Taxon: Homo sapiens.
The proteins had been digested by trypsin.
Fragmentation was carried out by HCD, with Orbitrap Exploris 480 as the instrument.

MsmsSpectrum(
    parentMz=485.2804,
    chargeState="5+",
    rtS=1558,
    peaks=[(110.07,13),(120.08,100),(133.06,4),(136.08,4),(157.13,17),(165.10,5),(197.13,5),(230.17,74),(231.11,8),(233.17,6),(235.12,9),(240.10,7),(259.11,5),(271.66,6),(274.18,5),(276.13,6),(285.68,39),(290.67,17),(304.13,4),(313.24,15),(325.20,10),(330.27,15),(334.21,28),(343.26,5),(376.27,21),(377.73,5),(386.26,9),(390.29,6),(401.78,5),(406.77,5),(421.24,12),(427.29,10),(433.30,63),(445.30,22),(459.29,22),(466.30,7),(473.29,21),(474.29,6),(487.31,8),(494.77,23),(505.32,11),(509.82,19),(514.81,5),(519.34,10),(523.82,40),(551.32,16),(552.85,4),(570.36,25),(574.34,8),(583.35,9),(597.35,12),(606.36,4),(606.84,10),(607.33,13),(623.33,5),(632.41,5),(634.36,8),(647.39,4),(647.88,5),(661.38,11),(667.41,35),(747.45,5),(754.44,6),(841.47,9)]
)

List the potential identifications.
1. DK[TMT6plex]SK[TMT6plex]EFQLFSSPHGK[TMT6plex] (0.99)

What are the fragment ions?
376.27 [y1+], 433.30 [y2+], 570.36 [y3+], 285.68 [y3++], 667.41 [y4+], 334.21 [y4++], 754.44 [y5+], 377.73 [y5++], 841.47 [y6+], 421.24 [y6++], 494.77 [y7++], 551.32 [y8++], 473.29 [b2+], 459.29 [b4++], 523.82 [b5++], 597.35 [b6++], 661.38 [b7++], 271.66 [b3-H2O++], 514.81 [b5-H2O++], 445.30 [a2+], 235.12 [int PH], 276.13 [int FQ], 487.31 [int K[TMT6plex]E], 574.34 [int SK[TMT6plex]E], 110.07 [H immonium], 120.08 [F immonium], 230.17 [intact tag]